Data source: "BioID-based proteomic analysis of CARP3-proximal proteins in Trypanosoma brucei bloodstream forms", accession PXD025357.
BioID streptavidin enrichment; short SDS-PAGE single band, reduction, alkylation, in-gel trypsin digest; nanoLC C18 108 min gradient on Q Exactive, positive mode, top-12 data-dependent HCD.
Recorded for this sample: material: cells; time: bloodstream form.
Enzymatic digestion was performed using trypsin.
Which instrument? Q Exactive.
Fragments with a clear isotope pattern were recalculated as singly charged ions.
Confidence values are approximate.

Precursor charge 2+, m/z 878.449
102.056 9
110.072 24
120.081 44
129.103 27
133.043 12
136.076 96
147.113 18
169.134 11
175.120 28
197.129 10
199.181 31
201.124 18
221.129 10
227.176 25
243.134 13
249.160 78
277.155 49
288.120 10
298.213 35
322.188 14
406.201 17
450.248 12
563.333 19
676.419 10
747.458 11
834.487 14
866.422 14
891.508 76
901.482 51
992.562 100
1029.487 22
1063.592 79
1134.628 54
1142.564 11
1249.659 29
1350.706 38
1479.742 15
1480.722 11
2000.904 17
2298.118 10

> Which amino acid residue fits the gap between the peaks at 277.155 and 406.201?
The gap equals 129.046 and corresponds to glutamate (E), which has a residue mass of 129.043.

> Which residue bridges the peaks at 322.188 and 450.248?
The residue mass of glutamine (Q) is 128.059, which matches the gap of 128.060.

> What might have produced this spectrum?
#1 YLETDAATGSAILQFR (confidence 99%)

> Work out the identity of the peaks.
Imm-E 102.056, Imm-F 120.081, Imm-Y 136.076, y1 175.120, int. IL-28 199.181, int. IL 227.176, int. LE 243.134, a2 249.160, b2 277.155, int. TDA 288.120, int. AIL 298.213, y2 322.188, b3 406.201, y3 450.248, y4 563.333, y5 676.419, y6 747.458, y7 834.487, y8 891.508, y9 992.562, y10 1063.592, y11 1134.628, y12 1249.659, y13 1350.706, y14 1479.742

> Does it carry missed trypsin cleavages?
No, none.